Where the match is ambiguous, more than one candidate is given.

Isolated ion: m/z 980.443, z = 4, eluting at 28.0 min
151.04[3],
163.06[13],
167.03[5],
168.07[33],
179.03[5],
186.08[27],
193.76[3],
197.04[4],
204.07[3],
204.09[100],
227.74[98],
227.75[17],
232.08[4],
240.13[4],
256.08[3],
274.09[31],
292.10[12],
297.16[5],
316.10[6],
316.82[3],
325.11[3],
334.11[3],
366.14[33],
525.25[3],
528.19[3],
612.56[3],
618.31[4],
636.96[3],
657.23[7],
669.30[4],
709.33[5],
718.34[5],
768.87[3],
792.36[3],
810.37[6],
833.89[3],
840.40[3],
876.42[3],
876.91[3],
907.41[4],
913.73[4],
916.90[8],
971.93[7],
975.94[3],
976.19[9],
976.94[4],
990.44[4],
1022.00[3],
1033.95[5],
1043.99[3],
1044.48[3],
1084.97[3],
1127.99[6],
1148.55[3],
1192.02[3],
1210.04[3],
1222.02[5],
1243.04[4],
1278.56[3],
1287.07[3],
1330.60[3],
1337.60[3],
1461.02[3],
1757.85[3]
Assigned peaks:
y14 1337.60
y14^2+ 669.30
y18^2+ 916.90
y19^2+ 990.44
y20^2+ 1033.95
y22^2+ 1127.99
y23^2+ 1192.02
b8 709.33
b9 810.37
b10 907.41
b12^2+ 525.25
b13 1148.55
b14^2+ 618.31
b16^2+ 718.34
b17^2+ 768.87
b19^2+ 876.42
b22^2+ 1043.99
b9-H2O 792.36
prec-H2O^4+ 975.94
prec-NH3^4+ 976.19
Best candidate: STHSGPAATPAAVSEATQSTSFPTC(cam)HPPQSGGSSSM(ox)ATSK, probability 0.90
Modifications: carbamidomethylation on C25 and oxidation on M36
Calculated mass: 3917.7432 Da
Share of listed intensity explained: 15%
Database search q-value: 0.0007
Precursor neutral mass: 3917.743 Da
Order not shown by the fragments: S1-A8, E15-A16, P23-H26, P27-K40

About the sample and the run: Protein digestion was performed with trypsin. Acquired with HCD fragmentation.